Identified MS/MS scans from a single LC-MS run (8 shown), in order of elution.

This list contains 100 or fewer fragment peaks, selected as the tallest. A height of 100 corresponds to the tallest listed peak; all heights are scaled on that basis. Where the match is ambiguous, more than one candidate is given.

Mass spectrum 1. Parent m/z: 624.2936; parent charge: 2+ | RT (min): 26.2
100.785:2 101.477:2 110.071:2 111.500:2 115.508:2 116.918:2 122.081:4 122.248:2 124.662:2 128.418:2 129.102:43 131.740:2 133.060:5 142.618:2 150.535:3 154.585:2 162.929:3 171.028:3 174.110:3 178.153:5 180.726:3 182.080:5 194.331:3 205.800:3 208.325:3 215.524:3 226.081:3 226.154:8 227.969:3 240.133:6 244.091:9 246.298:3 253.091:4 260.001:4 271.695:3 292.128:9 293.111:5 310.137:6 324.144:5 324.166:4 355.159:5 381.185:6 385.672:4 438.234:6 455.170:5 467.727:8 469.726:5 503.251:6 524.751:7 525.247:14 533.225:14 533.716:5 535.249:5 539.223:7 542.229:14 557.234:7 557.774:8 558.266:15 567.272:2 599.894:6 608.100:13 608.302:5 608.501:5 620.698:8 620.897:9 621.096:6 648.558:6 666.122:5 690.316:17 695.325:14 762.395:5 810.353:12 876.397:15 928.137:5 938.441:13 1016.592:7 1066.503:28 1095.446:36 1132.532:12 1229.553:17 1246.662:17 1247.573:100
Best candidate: DQKWHDKQY, 99%
Intensity explained: 47%
Backbone bonds with an ion: 8 of 8
Measured neutral mass: 1246.573 Da
Assignments: 182.080 -> y1 +Y, 310.137 -> y2 +Q, 438.234 -> y3 +K, 690.316 -> y5 +HD, 876.397 -> y6 +W, 1132.532 -> y8 +QK, 244.091 -> b2 +DQ, 558.266 -> b4 +KW, 695.325 -> b5 +H, 810.353 -> b6 +D, 938.441 -> b7 +K, 469.726 -> b7²⁺, 1066.503 -> b8 +Q, 292.128 -> y2-H2O, 293.111 -> y2-NH3, 535.249 -> y4-H2O, 557.774 -> y8-H2O²⁺, 226.081 -> b2-H2O, 355.159 -> b3-NH3, 524.751 -> b8-H2O²⁺, 525.247 -> b8-NH3²⁺, 1247.573 -> precursor, 381.185 -> internal HDK, 110.071 -> imm(H)

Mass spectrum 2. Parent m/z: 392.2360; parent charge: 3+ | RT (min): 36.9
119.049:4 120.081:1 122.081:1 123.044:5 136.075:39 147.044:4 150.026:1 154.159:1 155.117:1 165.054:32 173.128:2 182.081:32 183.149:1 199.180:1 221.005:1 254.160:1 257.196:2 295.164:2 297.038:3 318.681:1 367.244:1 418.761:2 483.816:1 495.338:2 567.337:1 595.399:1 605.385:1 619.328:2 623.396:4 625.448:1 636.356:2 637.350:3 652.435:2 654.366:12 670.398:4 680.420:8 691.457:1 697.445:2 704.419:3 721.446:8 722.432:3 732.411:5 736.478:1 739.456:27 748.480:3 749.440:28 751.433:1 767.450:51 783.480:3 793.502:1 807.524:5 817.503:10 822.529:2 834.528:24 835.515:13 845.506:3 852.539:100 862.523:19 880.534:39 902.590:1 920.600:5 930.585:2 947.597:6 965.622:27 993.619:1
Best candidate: LPRKQGSILY, 99%
Intensity explained: 68%
Backbone bonds with an ion: 7 of 9
Measured neutral mass: 1173.686 Da
Assignments: 182.081 -> y1 +Y, 295.164 -> y2 +L, 367.244 -> b3 +LPR, 495.338 -> b4 +K, 623.396 -> b5 +Q, 680.420 -> b6 +G, 767.450 -> b7 +S, 880.534 -> b8 +I, 993.619 -> b9 +L, 605.385 -> b5-H2O, 749.440 -> b7-H2O, 862.523 -> b8-H2O, 183.149 -> a2, 595.399 -> a5, 739.456 -> a7, 852.539 -> a8, 965.622 -> a9, 567.337 -> internal PRKQG, 654.366 -> internal PRKQGS, 136.075 -> imm(Y)

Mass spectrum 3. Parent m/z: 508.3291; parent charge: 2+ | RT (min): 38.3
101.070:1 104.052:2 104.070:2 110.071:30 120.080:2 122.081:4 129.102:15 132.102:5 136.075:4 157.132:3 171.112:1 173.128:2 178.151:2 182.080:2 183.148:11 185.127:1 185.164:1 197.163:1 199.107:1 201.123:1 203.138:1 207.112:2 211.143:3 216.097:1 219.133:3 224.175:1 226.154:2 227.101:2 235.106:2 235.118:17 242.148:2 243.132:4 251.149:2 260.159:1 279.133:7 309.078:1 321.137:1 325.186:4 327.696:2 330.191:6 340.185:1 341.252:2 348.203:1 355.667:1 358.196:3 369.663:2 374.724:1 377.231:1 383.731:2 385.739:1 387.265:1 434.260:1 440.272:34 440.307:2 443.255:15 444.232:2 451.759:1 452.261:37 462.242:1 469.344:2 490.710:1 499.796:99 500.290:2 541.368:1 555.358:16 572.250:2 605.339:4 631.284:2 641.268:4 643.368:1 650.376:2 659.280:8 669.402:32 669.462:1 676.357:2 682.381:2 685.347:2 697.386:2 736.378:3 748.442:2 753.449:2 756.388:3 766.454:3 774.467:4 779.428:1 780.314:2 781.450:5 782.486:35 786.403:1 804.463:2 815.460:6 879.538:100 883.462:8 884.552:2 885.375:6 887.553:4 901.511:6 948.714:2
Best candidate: KLVKSISQL, 90%
Intensity explained: 5%
Backbone bonds with an ion: 7 of 8
Measured neutral mass: 1014.644 Da
Assignments: 132.102 -> y1 +L, 260.159 -> y2 +Q, 774.467 -> y7, 887.553 -> y8 +L, 341.252 -> b3 +KLV, 469.344 -> b4 +K, 669.462 -> b6 +SI, 884.552 -> b8 +SQ, 242.148 -> y2-H2O, 243.132 -> y2-NH3, 224.175 -> b2-H2O, 101.070 -> imm(Q)
Likely interfering peptide: HPINPRVAL, 2+, precursor 508.80. Ions: 203.138 -> y2, 235.118 -> b2, 348.203 -> b3, 462.242 -> b4, 555.358 -> y5, 669.402 -> y6, 782.486 -> y7, 879.538 -> y8

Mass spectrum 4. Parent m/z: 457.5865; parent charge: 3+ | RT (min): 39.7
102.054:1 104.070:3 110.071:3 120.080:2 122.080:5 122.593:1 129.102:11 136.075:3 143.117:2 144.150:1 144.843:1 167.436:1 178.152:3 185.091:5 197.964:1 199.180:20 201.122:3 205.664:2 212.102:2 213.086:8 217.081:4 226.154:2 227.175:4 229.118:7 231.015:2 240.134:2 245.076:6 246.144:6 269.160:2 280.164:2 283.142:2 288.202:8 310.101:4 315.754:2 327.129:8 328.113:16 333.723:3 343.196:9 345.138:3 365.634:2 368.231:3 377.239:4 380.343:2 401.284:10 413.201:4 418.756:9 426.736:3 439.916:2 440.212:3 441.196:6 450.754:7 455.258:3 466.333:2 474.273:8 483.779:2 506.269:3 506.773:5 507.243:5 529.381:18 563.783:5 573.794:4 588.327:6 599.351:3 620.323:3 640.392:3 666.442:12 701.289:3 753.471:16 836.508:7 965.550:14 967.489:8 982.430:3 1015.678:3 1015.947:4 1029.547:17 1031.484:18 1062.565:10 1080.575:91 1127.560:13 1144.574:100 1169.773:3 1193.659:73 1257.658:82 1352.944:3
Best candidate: ILDEM(+15.99)SHKLRL, 99%
Intensity explained: 69%
Backbone bonds with an ion: 10 of 10
Measured neutral mass: 1369.738 Da
Assignments: 288.202 -> y2 +RL, 401.284 -> y3 +L, 529.381 -> y4 +K, 666.442 -> y5 +H, 333.723 -> y5²⁺, 753.471 -> y6 +S, 377.239 -> y6²⁺, 450.754 -> y7²⁺ +M(+15.99), 1029.547 -> y8 +E, 1144.574 -> y9 +D, 1257.658 -> y10 +L, 227.175 -> b2 +IL, 620.323 -> b10²⁺, 368.231 -> y6-H2O²⁺, 836.508 -> y7-CH4SO, 418.756 -> y7-CH4SO²⁺, 965.550 -> y8-CH4SO, 506.269 -> y8-H2O²⁺, 1080.575 -> y9-CH4SO, 563.783 -> y9-H2O²⁺, 1193.659 -> y10-CH4SO, 199.180 -> a2, 201.122 -> internal LD-CO, 217.081 -> internal DE-CO, 229.118 -> internal LD, 245.076 -> internal DE, 102.054 -> imm(E), 110.071 -> imm(H)

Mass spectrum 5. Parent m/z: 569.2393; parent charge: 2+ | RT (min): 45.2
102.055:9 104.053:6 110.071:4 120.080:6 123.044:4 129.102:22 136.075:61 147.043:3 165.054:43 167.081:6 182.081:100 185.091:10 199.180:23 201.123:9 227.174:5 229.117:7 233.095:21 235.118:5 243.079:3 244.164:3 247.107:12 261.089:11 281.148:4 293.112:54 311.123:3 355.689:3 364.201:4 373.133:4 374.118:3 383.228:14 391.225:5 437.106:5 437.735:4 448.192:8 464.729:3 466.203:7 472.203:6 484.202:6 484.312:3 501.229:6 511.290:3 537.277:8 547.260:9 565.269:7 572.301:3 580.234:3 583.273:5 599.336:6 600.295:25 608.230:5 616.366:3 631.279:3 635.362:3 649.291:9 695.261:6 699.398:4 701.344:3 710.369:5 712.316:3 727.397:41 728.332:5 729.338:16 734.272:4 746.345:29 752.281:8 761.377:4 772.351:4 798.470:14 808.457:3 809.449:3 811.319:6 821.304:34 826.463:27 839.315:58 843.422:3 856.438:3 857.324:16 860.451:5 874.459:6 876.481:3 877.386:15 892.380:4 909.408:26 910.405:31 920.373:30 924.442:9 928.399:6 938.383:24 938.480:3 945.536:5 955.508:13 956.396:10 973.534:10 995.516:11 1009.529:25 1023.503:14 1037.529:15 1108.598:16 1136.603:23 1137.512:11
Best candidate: EMMPHSGSVY, 99%
Intensity explained: 35%
Backbone bonds with an ion: 5 of 9
Measured neutral mass: 1136.464 Da
Assignments: 182.081 -> y1 +Y, 281.148 -> y2 +V, 649.291 -> y6, 746.345 -> y7 +P, 877.386 -> y8 +M, 261.089 -> b2 +EM, 857.324 -> b8, 956.396 -> b9 +V, 631.279 -> y6-H2O, 728.332 -> y7-H2O, 243.079 -> b2-H2O, 374.118 -> b3-H2O, 608.230 -> b5-H2O, 695.261 -> b6-H2O, 752.281 -> b7-H2O, 839.315 -> b8-H2O, 938.383 -> b9-H2O, 102.055 -> a1, 233.095 -> a2, 928.399 -> a9, 466.203 -> internal PHSGS, 565.269 -> internal PHSGSV, 104.053 -> imm(M), 110.071 -> imm(H), 136.075 -> imm(Y)

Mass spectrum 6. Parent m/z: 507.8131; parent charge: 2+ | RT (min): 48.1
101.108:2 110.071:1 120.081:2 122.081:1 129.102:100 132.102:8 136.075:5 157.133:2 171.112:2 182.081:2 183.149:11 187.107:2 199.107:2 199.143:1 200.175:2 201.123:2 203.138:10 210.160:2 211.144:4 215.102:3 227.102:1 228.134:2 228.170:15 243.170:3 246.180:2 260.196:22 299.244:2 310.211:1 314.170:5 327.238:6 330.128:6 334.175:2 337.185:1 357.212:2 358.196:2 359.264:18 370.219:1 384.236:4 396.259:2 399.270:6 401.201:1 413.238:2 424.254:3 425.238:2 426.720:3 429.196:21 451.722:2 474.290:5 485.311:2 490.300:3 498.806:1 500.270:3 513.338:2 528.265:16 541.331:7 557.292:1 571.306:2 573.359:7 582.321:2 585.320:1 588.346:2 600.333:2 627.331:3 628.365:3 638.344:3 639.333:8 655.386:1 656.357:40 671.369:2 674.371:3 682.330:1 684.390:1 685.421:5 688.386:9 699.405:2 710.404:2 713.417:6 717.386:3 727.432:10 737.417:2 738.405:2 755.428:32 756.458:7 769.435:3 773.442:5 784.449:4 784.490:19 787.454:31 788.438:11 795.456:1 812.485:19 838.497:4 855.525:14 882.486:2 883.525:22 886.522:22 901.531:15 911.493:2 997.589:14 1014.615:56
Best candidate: KVVDVDVKL, 99%
Intensity explained: 54%
Backbone bonds with an ion: 8 of 8
Measured neutral mass: 1013.612 Da
Assignments: 132.102 -> y1 +L, 260.196 -> y2 +K, 359.264 -> y3 +V, 474.290 -> y4 +D, 573.359 -> y5 +V, 688.386 -> y6 +D, 787.454 -> y7 +V, 886.522 -> y8 +V, 228.170 -> b2 +KV, 327.238 -> b3 +V, 541.331 -> b5 +DV, 656.357 -> b6 +D, 755.428 -> b7 +V, 883.525 -> b8 +K, 243.170 -> y2-NH3, 769.435 -> y7-H2O, 210.160 -> b2-H2O, 211.144 -> b2-NH3, 310.211 -> b3-NH3, 424.254 -> b4-H2O, 425.238 -> b4-NH3, 638.344 -> b6-H2O, 639.333 -> b6-NH3, 737.417 -> b7-H2O, 738.405 -> b7-NH3, 101.108 -> a1, 200.175 -> a2, 299.244 -> a3, 513.338 -> a5, 628.365 -> a6, 727.432 -> a7, 855.525 -> a8, 498.806 -> precursor-H2O²⁺, 1014.615 -> precursor, 314.170 -> internal VVD, 330.128 -> internal DVD, 413.238 -> internal VVDV, 429.196 -> internal VDVD

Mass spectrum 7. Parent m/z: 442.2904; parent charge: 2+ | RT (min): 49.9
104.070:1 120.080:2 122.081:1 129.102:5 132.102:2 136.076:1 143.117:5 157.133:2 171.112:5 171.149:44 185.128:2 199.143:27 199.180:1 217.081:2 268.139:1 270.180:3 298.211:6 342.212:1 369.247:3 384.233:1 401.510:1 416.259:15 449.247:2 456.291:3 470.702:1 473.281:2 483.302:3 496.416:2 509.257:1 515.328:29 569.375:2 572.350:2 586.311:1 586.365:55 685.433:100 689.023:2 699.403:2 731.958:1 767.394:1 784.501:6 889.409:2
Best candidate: VVVAVGRAL, 99%
Intensity explained: 87%
Backbone bonds with an ion: 6 of 8
Measured neutral mass: 882.566 Da
Assignments: 132.102 -> y1 +L, 416.259 -> y4 +GRA, 515.328 -> y5 +V, 586.365 -> y6 +A, 685.433 -> y7 +V, 784.501 -> y8 +V, 199.143 -> b2 +VV, 298.211 -> b3 +V, 369.247 -> b4 +A, 185.128 -> y2-H2O, 342.212 -> y3-NH3, 171.149 -> a2, 143.117 -> internal VA-CO, 171.112 -> internal VA, 270.180 -> internal VVA, 384.233 -> internal AVGR

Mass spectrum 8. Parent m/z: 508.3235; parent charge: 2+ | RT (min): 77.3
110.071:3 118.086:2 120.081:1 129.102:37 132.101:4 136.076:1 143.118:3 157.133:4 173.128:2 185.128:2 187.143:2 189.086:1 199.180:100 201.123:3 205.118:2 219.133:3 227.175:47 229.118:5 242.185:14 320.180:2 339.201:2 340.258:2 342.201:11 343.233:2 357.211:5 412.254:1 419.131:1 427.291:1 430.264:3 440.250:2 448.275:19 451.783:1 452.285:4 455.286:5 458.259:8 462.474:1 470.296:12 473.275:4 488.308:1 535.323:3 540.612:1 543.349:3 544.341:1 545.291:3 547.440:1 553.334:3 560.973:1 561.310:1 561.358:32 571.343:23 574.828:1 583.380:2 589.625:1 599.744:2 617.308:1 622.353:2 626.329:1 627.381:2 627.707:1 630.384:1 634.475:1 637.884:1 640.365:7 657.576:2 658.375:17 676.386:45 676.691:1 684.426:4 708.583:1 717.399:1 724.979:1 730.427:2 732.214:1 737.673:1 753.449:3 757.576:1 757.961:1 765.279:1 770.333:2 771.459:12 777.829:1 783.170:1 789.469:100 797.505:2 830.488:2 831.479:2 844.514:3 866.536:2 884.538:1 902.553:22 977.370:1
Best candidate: LLLDLKTSL, 99%
Intensity explained: 74%
Backbone bonds with an ion: 8 of 8
Measured neutral mass: 1014.632 Da
Assignments: 132.101 -> y1 +L, 219.133 -> y2 +S, 320.180 -> y3 +T, 448.275 -> y4 +K, 561.358 -> y5 +L, 676.386 -> y6 +D, 789.469 -> y7 +L, 902.553 -> y8 +L, 451.783 -> y8²⁺, 227.175 -> b2 +LL, 340.258 -> b3 +L, 455.286 -> b4 +D, 797.505 -> b7 +LKT, 884.538 -> b8 +S, 201.123 -> y2-H2O, 430.264 -> y4-H2O, 543.349 -> y5-H2O, 658.375 -> y6-H2O, 771.459 -> y7-H2O, 866.536 -> b8-H2O, 199.180 -> a2, 427.291 -> a4, 189.086 -> internal TS, 229.118 -> internal LD, 242.185 -> internal LK, 342.201 -> internal LLD, 343.233 -> internal LKT, 357.211 -> internal DLK, 458.259 -> internal DLKT, 470.296 -> internal LDLK

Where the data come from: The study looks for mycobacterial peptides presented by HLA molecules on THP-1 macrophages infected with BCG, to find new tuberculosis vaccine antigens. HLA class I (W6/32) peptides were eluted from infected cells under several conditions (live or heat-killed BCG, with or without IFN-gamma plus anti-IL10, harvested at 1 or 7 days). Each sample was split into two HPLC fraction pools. The peptides were measured without protease digestion. The mass spectrometer used for acquisition was Orbitrap Fusion Lumos.